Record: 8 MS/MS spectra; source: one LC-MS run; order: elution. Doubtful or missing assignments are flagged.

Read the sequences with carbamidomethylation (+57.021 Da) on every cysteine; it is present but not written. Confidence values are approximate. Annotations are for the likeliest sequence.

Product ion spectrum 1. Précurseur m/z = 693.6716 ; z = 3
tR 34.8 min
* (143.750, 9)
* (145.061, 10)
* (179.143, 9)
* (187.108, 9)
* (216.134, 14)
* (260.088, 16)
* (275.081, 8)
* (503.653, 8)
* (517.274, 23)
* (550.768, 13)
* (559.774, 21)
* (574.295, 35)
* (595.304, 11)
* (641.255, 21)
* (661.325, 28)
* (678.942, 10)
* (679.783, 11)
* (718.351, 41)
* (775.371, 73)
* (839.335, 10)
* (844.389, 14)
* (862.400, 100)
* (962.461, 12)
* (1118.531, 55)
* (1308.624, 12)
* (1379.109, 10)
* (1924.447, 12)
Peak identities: int SG 145.061, int VS 187.108, int SK 216.134, int SGD 260.088, y6 517.274, b12-H2O++ 550.768, b12++ 559.774, y7 574.295, y8 661.325, y9 718.351, y10 775.371, y11-H2O 844.389, y11 862.400, b12 1118.531
Proposed sequence: LSKPSSTSASGDVSGGSGGGGQAK 90%
Bonds covered: 7 of 23
Stretches of unproven order: L1-D12, G19-K24

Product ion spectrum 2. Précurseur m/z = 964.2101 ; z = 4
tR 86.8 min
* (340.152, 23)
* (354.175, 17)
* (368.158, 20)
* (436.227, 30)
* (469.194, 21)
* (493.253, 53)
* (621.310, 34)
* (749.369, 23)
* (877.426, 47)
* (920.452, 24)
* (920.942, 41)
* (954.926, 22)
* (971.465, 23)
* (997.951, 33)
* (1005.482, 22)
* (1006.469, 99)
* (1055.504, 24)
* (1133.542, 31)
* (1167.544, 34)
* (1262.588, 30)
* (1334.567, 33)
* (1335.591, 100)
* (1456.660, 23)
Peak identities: b3-NH3 340.152, int PQQ 354.175, y4 436.227, b4-NH3 469.194, y5 493.253, y6 621.310, y7 749.369, y8 877.426, y16++ 920.452, y9 1005.482, y10 1133.542
Proposed sequence: QVEEYLHSKDSAAKN[Deamidated]GGQAPPQQQQQQQQQGGFGR 20%; alternatively QVEEYLHSKDSAAKNGGQAPPQQQQ[Deamidated]QQQQQGGFGR 15%; alternatively Q[Deamidated]VEEYLHSKDSAAKNGGQAPPQQQQQQQQQGGFGR 5%

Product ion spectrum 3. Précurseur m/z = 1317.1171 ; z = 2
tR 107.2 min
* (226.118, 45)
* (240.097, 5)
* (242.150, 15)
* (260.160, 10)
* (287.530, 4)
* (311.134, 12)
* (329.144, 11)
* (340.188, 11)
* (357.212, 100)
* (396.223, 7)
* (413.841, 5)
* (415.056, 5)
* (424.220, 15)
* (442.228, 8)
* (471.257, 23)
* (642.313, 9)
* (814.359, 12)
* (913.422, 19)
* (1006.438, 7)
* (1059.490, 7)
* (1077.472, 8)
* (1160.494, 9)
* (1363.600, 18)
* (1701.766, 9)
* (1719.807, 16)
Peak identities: int PQ 226.118, b2-H2O 240.097, y2-H2O 242.150, y2 260.160, b3-H2O 311.134, b3 329.144, y3-NH3 340.188, y3 357.212, b4-H2O 424.220, b4 442.228, y4 471.257, b6 642.313, b8 814.359, b9 913.422, b18-NH3 1701.766, y18 1719.807
Proposed sequence: EQAIAEGDVPSSTSSSATEAATANPQL isolated at M+1 90%
Bonds covered: 8 of 26
Stretches of unproven order: E1-A3, A5-E6, G7-D8, P10-A23, Q26-L27

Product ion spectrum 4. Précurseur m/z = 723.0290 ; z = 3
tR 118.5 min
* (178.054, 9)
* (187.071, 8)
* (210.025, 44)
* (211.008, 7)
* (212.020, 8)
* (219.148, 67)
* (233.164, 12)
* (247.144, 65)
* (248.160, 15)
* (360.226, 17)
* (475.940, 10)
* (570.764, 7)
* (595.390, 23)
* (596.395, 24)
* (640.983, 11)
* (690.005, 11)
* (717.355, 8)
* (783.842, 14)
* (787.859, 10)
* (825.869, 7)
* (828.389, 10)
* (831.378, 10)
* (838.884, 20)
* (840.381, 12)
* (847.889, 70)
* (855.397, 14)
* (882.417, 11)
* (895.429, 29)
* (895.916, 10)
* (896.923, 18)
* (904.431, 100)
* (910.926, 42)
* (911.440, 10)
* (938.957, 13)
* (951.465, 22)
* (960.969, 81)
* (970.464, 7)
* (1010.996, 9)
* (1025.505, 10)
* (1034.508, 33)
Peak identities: int GE 187.071, a2 219.148, b2 247.144, y2 248.160, b3 360.226, y17+++ 640.983, y18+++ 690.005, prec-NH3+++ 717.355, y15-H2O++ 838.884, y15++ 847.889, y16-H2O++ 895.429, y16-NH3++ 895.916, y16++ 904.431, b16++ 910.926, b17-H2O++ 951.465, y17++ 960.969, b18++ 1010.996, y18-H2O++ 1025.505, y18++ 1034.508
Proposed sequence: VFILGEEVGQYQGAYKVTK, carrying a calcium ion in place of two protons (+37.947 Da) at an undetermined site 40%

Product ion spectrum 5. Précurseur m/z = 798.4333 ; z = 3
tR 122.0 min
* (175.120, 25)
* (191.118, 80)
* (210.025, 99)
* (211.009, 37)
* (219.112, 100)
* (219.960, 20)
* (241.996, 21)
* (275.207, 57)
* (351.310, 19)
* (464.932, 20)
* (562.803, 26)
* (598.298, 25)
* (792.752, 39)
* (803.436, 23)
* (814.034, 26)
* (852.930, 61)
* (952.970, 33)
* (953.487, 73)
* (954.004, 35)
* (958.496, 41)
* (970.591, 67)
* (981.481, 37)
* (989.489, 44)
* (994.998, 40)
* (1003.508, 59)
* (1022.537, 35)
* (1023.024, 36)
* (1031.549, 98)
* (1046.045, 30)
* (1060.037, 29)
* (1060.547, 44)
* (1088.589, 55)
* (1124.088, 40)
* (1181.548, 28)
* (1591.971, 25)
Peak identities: a2 191.118, b2 219.112, y2 275.207, prec-NH3+++ 792.752, y15++ 803.436, y20-H2O++ 1022.537, y20++ 1031.549, b22++ 1124.088
Proposed sequence: AFIGVVSNPVNSTVPIAAETLKK, carrying a potassium ion in place of a proton (+37.956 Da) at an undetermined site 40%

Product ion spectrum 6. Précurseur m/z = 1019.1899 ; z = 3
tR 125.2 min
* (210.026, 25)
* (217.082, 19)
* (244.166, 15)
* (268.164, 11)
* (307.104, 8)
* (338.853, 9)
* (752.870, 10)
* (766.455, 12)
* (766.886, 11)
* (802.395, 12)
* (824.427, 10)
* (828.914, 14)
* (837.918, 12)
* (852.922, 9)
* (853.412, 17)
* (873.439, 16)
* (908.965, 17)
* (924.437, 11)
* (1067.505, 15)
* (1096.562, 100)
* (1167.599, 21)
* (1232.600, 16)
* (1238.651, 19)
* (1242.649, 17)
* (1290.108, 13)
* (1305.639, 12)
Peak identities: y2 244.166, b19++ 766.886, b20++ 802.395, y19-NH3++ 824.427, b21-H2O++ 828.914, b21++ 837.918, b22++ 873.439, b23++ 908.965, y11 1096.562, y12 1167.599, y13 1238.651
Proposed sequence: GLGGGGGGVTMPAHAVAAAAAAAAAPGAAAQEEVPK isolated at M+1 60%

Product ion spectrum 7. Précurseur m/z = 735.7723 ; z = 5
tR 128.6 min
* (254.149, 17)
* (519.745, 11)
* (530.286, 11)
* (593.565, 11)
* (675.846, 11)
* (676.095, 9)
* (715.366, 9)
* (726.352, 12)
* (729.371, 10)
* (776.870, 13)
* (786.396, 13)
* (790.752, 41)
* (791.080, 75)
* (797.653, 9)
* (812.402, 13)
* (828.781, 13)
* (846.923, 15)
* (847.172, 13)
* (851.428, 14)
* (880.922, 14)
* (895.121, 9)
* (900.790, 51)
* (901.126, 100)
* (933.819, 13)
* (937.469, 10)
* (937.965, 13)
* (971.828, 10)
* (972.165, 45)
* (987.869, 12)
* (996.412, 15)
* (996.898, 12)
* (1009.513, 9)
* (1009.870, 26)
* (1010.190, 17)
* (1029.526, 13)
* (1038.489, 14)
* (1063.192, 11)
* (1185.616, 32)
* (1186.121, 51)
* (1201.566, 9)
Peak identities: b3-H2O 254.149, y9++ 519.745, y6 715.366, y12++ 726.352, y19+++ 729.371, y13++ 776.870, y7 786.396, y21+++ 790.752, y21+++ 13C 791.080, y14++ 812.402, y15++ 880.922, y24+++ 900.790, y24+++ 13C 901.126, y25+++ 933.819, y16++ 937.469, y16++ 13C 937.965, y26+++ 971.828, y26+++ 13C 972.165, y27+++ 1009.513, y18++ 1029.526, y9 1038.489, y21++ 1185.616, y21++ 13C 1186.121, y10 1201.566
Proposed sequence: GTLGGTCLNVGCIPSKALLHATHLYHDAHANFAR isolated at M+2 85%
Bonds covered: 16 of 33
Stretches of unproven order: G1-C7, G11-I13, P14-S15, A17-L18, H23-L24, H26-D27, H29-R34

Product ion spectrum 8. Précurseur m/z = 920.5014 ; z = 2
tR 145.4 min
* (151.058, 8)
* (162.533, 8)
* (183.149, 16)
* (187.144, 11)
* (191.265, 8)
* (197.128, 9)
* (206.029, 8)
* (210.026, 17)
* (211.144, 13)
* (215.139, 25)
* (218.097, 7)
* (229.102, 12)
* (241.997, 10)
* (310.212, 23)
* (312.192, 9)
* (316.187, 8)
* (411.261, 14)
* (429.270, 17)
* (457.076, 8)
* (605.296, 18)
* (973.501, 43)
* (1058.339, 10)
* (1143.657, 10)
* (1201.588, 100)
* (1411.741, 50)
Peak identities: int PI-CO 183.149, a2 187.144, b2-H2O 197.128, int PI 211.144, b2 215.139, int PM 229.102, b3-H2O 310.212, int ITP 312.192, int TIT 316.187, b4-H2O 411.261, b4 429.270, y5 605.296, y9 973.501, y11 1201.588, y13 1411.741
Proposed sequence: LTITPIPMPALSPTMEK 90%
Bonds covered: 5 of 16
Stretches of unproven order: L1-T2, I3-T4, P5-I6, P7-M8, P9-S12, P13-K17

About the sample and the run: The study's record names Leishmania tarentolae and Trypanosoma cruzi cruzi. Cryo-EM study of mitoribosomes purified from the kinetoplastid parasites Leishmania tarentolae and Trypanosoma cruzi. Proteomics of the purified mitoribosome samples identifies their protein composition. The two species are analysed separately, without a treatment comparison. The peptides result from digestion with trypsin. Instrument of acquisition: Q Exactive.